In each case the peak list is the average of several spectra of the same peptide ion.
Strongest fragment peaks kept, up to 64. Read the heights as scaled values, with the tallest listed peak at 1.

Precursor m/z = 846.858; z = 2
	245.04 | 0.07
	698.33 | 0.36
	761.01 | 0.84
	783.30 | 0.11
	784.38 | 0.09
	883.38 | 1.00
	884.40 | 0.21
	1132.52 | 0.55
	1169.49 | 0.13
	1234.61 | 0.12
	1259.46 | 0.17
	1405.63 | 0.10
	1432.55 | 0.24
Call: ATN(+0.98)GDTHLGGEDFDSR, 90%
PTMs: deamidation on N3 | Cleavages seen: 5 of 15 | Protein match: Chaperone protein DnaK (dnaK, P0A6Y8) | Residues: 220-235 | Species: Escherichia coli | Order not shown by the fragments: A1-T2, G4-T6, L8-D12, F13-R16
Fragment matches:
* 245.04 = y(2)-NH3
* 698.33 = b(7)
* 761.01 = y(14)(2+)
* 783.30 = a(8)
* 1132.52 = y(10)
* 1169.49 = b(12)
* 1405.63 = y(13)

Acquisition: The sample originates from Escherichia coli. Dissociation method: HCD. Fragment m/z values are accurate only to about 0.5.